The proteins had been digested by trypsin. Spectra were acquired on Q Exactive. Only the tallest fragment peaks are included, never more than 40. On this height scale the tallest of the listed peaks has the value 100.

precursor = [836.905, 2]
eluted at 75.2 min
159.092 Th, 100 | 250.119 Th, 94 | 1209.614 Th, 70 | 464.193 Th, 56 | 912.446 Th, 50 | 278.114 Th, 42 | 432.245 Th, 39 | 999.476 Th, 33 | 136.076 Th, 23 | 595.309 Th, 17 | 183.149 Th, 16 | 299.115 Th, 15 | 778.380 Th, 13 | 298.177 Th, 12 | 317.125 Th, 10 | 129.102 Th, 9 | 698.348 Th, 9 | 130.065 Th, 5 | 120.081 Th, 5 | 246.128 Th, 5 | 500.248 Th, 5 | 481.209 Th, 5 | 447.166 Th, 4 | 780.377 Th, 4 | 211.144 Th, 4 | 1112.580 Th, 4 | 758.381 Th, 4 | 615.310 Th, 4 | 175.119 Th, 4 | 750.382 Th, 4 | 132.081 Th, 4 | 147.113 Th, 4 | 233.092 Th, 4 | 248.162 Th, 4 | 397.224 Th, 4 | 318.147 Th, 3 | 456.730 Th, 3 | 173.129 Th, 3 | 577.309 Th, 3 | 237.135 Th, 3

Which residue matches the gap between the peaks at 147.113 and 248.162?
The observed gap, 101.049, agrees with the residue mass of threonine (T), 101.048.

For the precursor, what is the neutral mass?
1671.795 Da = 2 × (m/z − 1.00728).

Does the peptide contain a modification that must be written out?
No reportable modification.

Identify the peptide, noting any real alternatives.
NYWPISPGYYPSTK (0.99)

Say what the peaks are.
159.092 (immonium W); 250.119 (a2); 1209.614 (y11); 464.193 (b3); 912.446 (y8); 278.114 (b2); 432.245 (y4); 999.476 (y9); 136.076 (immonium Y); 595.309 (y5); 183.149 (internal PI-CO); 298.177 (internal PIS); 129.102 (y1-H2O); 698.348 (y12^2); 500.248 (y9^2); 481.209 (internal PGYY); 447.166 (b3-NH3); 211.144 (internal PI); 615.310 (internal PISPGY); 147.113 (y1); 248.162 (y2); 397.224 (internal WPI); 318.147 (internal PGY); 456.730 (y8^2)

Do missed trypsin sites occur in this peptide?
The peptide contains none.

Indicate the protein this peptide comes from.
Xyloglucan endotransglucosylase/hydrolase (A0A3Q7HWC3), residues 22 to 35.

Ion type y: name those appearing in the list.
y1, y2, y4, y5, y8, y9, y11 and y12.

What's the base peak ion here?
The peak at m/z 159.092 is the ion immonium W, which here means the immonium ion of tryptophan.